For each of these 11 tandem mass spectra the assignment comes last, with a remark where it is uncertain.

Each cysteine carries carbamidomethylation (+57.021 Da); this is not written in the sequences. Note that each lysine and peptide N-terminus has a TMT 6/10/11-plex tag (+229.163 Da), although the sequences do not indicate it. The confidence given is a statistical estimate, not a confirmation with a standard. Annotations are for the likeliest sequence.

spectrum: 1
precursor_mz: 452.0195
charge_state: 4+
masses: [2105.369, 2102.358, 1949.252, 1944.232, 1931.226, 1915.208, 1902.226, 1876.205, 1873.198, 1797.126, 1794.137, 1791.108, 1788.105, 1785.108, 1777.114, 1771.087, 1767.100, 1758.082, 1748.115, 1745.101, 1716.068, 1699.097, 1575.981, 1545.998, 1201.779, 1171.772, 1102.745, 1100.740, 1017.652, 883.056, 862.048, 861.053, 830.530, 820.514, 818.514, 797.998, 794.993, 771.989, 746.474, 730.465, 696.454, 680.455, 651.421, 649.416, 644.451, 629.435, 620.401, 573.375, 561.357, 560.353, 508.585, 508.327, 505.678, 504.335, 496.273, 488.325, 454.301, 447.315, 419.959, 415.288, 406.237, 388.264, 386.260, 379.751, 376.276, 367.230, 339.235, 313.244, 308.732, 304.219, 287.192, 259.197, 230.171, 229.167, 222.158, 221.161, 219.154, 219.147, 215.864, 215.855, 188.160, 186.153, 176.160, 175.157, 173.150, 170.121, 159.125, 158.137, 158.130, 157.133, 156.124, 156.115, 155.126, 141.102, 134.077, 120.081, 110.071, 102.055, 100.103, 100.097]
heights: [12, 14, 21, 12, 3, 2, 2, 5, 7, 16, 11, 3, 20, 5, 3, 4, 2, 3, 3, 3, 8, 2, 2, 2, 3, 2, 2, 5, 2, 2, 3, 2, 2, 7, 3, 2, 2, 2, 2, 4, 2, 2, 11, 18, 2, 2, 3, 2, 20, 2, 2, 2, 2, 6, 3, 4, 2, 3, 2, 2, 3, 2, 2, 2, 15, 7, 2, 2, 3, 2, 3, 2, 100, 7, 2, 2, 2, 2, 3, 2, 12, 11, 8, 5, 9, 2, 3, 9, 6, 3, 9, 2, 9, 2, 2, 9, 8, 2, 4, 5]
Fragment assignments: no assignments
Possible sequences: no peptide assigned

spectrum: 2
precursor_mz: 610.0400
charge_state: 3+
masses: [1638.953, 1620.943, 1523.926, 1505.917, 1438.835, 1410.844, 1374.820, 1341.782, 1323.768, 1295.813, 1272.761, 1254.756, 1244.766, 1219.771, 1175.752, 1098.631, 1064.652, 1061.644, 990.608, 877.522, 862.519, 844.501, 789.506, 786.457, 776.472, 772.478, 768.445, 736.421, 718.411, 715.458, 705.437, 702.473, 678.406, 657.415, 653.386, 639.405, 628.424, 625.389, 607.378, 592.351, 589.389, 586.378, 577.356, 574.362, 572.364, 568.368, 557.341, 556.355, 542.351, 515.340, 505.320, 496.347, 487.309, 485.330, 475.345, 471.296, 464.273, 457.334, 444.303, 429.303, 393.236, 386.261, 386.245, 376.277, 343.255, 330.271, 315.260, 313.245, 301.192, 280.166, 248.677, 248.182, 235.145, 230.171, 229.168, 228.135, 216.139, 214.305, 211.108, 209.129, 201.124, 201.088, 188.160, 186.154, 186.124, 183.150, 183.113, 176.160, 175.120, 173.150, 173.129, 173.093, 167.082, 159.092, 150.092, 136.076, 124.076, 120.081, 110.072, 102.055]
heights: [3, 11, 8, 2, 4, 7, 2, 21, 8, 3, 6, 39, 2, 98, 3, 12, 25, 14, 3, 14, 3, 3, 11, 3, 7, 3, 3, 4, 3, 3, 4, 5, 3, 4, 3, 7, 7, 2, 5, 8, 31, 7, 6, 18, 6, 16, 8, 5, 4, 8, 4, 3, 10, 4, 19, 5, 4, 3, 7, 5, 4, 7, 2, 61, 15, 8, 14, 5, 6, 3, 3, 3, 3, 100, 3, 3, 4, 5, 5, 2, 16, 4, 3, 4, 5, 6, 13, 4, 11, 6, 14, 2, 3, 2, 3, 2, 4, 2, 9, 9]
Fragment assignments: no assignments
Possible sequences: no reliable match

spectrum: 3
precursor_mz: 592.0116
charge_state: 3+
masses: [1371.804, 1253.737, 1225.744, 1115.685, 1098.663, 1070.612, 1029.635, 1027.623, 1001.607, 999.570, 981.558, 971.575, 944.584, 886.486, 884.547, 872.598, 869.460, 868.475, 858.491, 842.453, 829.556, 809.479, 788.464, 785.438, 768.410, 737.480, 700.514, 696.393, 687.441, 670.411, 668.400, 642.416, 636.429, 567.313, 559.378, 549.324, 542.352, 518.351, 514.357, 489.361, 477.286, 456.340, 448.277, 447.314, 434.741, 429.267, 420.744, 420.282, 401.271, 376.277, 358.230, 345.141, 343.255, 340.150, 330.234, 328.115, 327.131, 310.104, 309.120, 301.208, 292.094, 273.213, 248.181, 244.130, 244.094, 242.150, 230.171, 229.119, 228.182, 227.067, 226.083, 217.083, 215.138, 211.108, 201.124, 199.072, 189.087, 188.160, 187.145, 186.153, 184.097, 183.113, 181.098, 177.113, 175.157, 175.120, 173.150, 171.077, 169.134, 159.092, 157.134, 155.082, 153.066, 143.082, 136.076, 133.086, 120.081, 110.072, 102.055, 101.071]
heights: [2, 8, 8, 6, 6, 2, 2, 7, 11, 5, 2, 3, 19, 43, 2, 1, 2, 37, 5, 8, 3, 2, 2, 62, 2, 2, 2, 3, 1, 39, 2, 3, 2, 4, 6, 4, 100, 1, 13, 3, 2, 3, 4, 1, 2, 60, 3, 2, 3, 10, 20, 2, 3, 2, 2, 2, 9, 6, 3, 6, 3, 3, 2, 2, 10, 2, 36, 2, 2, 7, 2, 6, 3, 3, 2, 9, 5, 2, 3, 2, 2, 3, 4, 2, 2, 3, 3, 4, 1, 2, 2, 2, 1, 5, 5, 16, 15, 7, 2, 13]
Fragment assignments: no assignments
Possible sequences: unassigned

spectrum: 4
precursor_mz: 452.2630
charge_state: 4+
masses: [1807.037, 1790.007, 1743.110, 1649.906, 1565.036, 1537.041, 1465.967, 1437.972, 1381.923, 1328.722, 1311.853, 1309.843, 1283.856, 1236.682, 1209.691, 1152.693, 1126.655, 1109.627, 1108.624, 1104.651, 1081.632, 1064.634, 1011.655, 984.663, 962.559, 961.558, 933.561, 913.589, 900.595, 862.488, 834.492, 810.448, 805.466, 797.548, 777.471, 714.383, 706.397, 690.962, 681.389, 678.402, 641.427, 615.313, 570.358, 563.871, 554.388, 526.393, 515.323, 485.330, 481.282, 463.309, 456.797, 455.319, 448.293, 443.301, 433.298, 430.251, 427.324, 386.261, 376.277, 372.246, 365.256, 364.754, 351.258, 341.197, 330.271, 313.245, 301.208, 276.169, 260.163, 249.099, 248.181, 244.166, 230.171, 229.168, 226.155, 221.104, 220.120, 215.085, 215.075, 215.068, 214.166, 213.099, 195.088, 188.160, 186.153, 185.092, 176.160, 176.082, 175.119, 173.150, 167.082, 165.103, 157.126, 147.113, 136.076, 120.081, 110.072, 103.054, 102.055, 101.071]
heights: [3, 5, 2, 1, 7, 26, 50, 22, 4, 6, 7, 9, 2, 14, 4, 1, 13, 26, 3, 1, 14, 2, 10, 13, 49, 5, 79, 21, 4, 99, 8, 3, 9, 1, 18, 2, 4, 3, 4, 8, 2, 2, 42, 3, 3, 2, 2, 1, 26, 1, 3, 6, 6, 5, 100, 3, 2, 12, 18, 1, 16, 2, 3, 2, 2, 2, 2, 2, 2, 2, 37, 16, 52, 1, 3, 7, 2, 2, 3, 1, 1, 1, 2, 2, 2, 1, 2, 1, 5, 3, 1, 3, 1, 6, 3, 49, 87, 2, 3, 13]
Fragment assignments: no assignments
Possible sequences: no peptide assigned

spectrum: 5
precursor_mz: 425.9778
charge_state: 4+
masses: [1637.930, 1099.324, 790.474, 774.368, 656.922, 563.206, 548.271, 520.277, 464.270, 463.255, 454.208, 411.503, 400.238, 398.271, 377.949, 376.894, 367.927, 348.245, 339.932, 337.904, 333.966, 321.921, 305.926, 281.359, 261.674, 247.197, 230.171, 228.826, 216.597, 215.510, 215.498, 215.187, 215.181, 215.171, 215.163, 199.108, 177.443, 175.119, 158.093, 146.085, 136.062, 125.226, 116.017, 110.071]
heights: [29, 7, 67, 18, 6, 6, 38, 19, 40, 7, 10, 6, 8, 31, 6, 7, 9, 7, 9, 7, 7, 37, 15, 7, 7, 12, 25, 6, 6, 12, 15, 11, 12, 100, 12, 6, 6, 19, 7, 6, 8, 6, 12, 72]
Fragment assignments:
y1	175.119
y6	790.474
y7^2	464.270
b3	548.271
b5	774.368
y1-17	158.093
a2	463.255
a3	520.277
immonium H	110.071
cleaved tag	230.171
Possible sequences:
1. TCGPEHSKGGGR - 0.80
2. another sequence or form - 0.20

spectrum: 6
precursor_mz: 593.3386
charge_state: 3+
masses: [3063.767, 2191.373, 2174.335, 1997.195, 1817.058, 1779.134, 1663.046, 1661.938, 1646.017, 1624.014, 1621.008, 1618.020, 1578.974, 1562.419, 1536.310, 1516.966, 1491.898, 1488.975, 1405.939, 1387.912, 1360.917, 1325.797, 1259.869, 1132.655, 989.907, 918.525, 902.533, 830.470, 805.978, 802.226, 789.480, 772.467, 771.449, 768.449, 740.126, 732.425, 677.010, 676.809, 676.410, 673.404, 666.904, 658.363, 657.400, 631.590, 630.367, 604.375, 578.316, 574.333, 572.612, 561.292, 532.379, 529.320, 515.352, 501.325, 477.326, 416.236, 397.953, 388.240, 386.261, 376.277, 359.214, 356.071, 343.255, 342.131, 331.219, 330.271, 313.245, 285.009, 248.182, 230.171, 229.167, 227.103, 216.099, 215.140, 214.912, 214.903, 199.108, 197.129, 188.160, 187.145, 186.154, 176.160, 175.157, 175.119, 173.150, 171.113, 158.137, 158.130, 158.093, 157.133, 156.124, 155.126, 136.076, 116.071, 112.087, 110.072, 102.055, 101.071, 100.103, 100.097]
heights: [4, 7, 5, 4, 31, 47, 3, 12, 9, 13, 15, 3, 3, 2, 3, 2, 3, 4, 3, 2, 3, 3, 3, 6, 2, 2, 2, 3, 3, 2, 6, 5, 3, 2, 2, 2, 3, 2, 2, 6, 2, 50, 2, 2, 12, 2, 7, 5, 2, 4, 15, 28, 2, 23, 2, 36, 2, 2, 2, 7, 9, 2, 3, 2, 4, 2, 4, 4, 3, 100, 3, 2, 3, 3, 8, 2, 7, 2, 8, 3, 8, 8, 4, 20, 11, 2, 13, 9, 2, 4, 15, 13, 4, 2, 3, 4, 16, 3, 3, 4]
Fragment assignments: no assignments
Possible sequences: no reliable match

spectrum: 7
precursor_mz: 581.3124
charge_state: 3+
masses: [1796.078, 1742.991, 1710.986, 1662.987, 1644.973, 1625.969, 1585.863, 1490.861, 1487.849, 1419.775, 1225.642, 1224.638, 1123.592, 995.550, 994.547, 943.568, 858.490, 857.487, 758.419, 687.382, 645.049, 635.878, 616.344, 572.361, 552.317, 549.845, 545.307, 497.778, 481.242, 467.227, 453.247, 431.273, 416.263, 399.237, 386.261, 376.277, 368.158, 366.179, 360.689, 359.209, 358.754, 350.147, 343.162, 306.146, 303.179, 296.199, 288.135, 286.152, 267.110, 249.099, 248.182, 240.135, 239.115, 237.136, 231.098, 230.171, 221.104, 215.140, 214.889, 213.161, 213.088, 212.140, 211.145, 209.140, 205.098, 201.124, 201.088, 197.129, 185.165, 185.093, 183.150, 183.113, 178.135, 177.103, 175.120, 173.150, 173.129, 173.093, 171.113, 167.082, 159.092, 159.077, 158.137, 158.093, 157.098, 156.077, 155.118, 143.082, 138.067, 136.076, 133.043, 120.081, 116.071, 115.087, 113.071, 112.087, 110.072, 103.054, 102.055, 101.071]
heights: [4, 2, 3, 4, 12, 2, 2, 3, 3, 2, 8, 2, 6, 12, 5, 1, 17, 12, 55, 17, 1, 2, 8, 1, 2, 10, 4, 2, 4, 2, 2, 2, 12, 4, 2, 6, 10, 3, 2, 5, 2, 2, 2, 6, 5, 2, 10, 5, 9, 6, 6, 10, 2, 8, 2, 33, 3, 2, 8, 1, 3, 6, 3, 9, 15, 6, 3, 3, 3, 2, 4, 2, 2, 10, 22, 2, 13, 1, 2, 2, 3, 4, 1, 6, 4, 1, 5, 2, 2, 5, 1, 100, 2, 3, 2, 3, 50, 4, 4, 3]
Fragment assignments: no assignments
Possible sequences: no reliable match

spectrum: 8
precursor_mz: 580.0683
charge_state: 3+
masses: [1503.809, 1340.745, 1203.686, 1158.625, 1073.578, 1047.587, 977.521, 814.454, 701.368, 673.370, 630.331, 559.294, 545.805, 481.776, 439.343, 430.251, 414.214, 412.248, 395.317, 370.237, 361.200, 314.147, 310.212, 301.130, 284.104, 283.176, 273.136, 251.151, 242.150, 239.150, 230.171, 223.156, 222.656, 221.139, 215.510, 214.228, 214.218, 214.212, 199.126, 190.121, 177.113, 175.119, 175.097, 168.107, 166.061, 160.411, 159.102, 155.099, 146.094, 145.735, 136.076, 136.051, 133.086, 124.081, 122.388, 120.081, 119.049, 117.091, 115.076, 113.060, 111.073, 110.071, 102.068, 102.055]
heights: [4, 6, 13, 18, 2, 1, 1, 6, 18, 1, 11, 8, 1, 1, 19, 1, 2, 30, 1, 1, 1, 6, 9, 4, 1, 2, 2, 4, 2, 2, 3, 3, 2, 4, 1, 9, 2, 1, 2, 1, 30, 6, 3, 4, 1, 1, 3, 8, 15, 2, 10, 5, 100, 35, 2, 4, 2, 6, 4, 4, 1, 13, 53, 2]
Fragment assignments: no assignments
Possible sequences: unknown

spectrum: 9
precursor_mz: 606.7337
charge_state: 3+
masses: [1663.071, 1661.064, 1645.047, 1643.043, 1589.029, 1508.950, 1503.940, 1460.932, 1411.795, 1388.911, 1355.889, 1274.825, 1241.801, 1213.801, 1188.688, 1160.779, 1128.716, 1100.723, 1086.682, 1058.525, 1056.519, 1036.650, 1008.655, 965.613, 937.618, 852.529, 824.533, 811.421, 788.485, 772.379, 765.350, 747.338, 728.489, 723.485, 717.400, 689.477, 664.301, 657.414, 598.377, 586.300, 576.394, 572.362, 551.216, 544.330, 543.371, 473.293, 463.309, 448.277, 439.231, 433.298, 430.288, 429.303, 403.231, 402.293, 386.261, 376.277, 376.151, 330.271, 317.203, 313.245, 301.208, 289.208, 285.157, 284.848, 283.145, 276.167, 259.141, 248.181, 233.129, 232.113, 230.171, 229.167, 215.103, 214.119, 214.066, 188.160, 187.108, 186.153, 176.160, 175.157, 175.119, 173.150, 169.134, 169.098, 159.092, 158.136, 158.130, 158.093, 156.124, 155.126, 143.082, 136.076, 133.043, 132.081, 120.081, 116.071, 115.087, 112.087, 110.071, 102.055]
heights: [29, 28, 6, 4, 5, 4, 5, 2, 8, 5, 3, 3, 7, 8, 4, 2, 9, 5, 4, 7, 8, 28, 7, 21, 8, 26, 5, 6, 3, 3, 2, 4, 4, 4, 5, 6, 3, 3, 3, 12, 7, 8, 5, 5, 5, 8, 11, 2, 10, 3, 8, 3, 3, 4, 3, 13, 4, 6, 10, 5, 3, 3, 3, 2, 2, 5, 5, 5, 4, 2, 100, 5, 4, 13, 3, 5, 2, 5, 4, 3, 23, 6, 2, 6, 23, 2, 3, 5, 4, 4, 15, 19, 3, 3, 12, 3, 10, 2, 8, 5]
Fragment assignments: no assignments
Possible sequences: unknown

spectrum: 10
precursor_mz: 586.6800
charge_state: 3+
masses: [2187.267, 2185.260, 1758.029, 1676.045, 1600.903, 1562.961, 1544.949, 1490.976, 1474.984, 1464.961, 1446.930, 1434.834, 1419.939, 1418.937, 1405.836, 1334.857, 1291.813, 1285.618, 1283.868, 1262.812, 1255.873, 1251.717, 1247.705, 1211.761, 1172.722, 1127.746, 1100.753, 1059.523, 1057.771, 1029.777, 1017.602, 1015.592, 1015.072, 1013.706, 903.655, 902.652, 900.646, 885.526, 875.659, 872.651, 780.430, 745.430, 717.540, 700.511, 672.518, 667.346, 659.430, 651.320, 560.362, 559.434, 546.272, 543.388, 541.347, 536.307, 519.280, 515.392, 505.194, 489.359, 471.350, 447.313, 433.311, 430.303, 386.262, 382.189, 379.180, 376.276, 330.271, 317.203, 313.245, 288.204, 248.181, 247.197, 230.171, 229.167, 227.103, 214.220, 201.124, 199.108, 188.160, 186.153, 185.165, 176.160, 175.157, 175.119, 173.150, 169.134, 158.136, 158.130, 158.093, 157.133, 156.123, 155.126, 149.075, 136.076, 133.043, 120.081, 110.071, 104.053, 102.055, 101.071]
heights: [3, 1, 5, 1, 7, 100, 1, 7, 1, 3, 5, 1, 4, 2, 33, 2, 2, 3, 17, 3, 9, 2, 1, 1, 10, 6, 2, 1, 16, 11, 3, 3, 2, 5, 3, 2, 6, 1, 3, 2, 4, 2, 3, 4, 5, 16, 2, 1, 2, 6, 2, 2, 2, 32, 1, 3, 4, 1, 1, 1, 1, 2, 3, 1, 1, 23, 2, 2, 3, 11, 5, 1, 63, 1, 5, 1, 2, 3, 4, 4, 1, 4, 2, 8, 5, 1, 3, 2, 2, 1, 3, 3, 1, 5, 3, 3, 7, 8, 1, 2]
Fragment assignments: no assignments
Possible sequences: no peptide assigned

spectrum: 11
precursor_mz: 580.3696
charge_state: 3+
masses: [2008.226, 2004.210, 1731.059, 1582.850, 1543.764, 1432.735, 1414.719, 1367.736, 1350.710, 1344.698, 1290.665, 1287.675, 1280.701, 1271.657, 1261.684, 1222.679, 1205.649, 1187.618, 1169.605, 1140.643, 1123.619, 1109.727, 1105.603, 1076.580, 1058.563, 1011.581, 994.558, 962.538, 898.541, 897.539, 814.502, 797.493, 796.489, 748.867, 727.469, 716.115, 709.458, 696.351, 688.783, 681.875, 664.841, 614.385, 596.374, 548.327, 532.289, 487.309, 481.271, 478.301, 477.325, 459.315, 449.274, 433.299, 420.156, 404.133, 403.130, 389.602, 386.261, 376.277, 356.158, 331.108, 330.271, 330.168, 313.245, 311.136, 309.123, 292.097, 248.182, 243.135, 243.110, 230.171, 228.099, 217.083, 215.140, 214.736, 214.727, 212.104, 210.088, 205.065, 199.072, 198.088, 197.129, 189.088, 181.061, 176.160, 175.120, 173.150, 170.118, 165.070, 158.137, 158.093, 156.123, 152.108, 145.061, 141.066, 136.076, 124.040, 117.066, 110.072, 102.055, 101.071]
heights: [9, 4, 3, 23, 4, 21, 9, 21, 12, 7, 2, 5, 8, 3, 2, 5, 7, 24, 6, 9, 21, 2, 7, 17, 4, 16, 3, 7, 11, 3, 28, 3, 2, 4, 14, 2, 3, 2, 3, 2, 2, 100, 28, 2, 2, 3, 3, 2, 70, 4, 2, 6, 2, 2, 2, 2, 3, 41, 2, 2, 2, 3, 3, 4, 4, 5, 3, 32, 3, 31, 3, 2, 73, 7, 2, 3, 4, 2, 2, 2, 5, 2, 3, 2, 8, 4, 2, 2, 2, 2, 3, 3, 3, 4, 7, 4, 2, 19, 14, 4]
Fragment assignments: no assignments
Possible sequences: no peptide assigned

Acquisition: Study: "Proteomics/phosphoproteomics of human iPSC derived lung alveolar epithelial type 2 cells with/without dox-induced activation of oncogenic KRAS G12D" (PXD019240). Sample: Homo sapiens. Proteins were digested with trypsin. Instrument of acquisition: Q Exactive HF-X. Processing: isotope clusters collapsed and converted to charge 1; other peaks left as measured.